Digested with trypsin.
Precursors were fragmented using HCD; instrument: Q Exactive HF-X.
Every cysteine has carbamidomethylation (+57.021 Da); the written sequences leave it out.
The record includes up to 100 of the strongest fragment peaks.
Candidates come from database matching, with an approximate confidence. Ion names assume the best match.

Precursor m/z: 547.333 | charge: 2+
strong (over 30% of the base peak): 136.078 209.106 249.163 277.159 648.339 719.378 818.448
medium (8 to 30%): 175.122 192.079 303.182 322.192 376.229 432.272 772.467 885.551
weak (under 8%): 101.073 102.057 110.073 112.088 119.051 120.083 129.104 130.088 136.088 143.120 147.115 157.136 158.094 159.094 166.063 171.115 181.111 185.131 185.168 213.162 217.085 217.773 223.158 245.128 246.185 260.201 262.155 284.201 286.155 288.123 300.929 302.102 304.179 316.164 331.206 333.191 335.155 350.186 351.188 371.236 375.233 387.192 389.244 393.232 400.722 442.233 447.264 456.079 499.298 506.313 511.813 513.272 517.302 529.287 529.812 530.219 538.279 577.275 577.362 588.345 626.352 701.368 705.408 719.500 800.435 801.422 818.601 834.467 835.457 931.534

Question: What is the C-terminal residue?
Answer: K = lysine.

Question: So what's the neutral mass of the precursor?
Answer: 1092.651 Da, found by subtracting 1.00728 from the m/z and multiplying the difference by 2.

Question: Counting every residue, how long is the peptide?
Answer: Length: 10 residues.

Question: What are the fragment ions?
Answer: [(147.115, "y1 +K"), (260.201, "y2 +L"), (389.244, "y3 +E"), (517.302, "y4 +Q"), (588.345, "y5 +A"), (772.467, "y7 +AL"), (885.551, "y8 +L"), (511.813, "y9^2+ +H"), (209.106, "b2 +AH"), (322.192, "b3 +L"), (393.232, "b4 +A"), (506.313, "b5 +L"), (577.362, "b6 +A"), (705.408, "b7 +Q"), (834.467, "b8 +E"), (129.104, "y1-H2O"), (130.088, "y1-NH3"), (371.236, "y3-H2O"), (499.298, "y4-H2O"), (304.179, "b3-H2O"), (181.111, "a2"), (101.073, "imm Q"), (102.057, "imm E"), (110.073, "imm H")]

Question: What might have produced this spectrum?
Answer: AHLALAQELK (99%)

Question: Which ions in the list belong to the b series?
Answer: b2, b3, b4, b5, b6, b7 and b8.

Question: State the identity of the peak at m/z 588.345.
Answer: You are looking at y5 at m/z 588.345, which corresponds to the last 5 residues (AQELK), charge 1+.

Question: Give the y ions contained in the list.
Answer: y1, y2, y3, y4, y5, y7, y8 and y9.

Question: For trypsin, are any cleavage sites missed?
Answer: Count: 0.